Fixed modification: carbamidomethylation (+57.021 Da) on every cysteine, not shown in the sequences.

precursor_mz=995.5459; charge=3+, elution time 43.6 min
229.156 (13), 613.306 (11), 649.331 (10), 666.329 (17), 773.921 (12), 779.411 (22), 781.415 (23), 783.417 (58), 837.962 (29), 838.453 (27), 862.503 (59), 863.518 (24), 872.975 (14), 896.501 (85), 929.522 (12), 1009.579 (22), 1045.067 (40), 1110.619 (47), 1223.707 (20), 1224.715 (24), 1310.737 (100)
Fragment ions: 862.50: y8+, 1009.58: y9+, 1110.62: y10+, 1223.71: y11+, 1310.74: y12+, 1045.07: y20++, 613.31: b5+, 783.42: b7+, 896.50: b8+, 781.42: b15++, 837.96: b16++, 666.33: b6-H2O+, 1224.72: y11+ isotope
What it could be:
* IHFNTAVLPSGPVNNISLTFPVAYAITK, probability 0.90
Chemical formula: C140H218N34O38
Theoretical neutral mass: 2983.6171 Da
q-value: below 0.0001
From protein: Multiple sugar-binding protein (msmE, A0A0D8FU92)
Position in protein: 253-280
Protein's organism: Ferrimicrobium acidiphilum
Precursor neutral mass: 2983.616 Da

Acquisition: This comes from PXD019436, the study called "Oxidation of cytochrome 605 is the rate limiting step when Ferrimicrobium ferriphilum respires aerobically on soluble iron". Source species: Ferrimicrobium acidiphilum DSM 19497. Sample conditions: strain: DSM 19497; material: cells. The enzyme used for digestion was trypsin. Fragmentation was carried out by HCD, with Orbitrap Fusion as the instrument.